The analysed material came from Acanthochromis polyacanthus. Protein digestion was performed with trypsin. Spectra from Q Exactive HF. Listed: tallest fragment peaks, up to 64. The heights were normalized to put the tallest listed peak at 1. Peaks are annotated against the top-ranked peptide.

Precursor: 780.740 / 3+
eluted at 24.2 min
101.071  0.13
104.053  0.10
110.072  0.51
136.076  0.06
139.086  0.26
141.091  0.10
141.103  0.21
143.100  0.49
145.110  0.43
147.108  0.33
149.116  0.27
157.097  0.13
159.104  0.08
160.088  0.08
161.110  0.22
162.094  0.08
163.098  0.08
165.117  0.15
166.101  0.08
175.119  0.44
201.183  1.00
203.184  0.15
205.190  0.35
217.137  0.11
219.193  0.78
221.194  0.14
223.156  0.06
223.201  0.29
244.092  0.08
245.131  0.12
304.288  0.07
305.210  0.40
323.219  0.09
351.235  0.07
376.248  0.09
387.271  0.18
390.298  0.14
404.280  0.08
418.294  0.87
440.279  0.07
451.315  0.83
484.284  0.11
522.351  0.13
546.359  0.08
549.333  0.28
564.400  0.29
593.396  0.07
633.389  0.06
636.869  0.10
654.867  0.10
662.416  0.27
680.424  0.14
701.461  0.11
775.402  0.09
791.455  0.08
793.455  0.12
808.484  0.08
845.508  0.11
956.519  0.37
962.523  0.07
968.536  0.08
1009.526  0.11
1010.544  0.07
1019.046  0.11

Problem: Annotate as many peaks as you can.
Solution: 451.315 -> y(1), 564.400 -> y(2), 701.461 -> y(3), 351.235 -> y(3)²⁺, 845.508 -> y(5), 418.294 -> b(1), 549.333 -> b(2), 662.416 -> b(3), 793.455 -> b(4), 1009.526 -> b(6), 390.298 -> a(1), 101.071 -> Imm-Q, 104.053 -> Imm-M, 110.072 -> Imm-H, 305.210 -> intact tag

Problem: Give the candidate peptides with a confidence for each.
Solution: [+304.2054]-IMIMTDQDQDGSHIK[+304.2054] [0.99]

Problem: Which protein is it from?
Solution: DNA topoisomerase 2 (A0A3Q1GIM0), residues 546 to 560; number of other genes with the same peptide: 1.

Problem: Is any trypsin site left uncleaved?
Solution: It has none.

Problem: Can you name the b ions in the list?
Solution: b1, b2, b3, b4 and b6.

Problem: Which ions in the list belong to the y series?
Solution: y1, y2, y3 and y5.